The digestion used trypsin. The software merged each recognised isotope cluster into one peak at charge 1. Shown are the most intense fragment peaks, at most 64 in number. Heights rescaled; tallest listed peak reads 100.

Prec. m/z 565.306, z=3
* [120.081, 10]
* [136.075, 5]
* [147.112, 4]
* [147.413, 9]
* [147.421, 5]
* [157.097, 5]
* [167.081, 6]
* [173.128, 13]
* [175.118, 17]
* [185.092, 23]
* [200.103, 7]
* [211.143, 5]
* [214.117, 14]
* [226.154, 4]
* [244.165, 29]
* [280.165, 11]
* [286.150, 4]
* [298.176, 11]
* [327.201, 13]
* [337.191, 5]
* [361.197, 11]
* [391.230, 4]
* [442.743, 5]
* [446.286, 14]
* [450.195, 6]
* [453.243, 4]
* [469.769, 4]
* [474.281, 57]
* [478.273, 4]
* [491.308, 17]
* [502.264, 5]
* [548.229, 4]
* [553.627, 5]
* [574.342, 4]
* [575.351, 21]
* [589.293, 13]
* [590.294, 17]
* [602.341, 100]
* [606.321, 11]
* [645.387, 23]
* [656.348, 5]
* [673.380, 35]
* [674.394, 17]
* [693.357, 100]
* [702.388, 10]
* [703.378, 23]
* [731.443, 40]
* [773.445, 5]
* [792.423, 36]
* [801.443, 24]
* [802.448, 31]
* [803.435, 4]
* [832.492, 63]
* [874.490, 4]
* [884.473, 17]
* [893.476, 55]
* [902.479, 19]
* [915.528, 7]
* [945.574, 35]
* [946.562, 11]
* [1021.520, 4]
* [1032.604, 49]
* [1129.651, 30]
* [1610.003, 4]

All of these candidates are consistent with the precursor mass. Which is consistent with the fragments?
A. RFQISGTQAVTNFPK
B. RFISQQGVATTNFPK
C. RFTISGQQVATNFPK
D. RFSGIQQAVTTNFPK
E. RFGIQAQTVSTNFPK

E - RFGIQAQTVSTNFPK.

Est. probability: 99%
Peak identities: 147.112 = y1, 244.165 = y2, 391.230 = y3, 606.321 = y5, 693.357 = y6, 792.423 = y7, 893.476 = y8, 1021.520 = y9, 361.197 = b3, 474.281 = b4, 602.341 = b5, 673.380 = b6, 337.191 = b6++, 801.443 = b7, 902.479 = b8, 226.154 = y2-H2O, 589.293 = y5-NH3, 502.264 = y9-H2O++, 656.348 = b6-NH3, 884.473 = b8-H2O, 442.743 = b8-H2O++, 446.286 = a4, 574.342 = a5, 773.445 = a7, 874.490 = a8, 200.103 = int QA, 450.195 = int STNF, 120.081 = imm F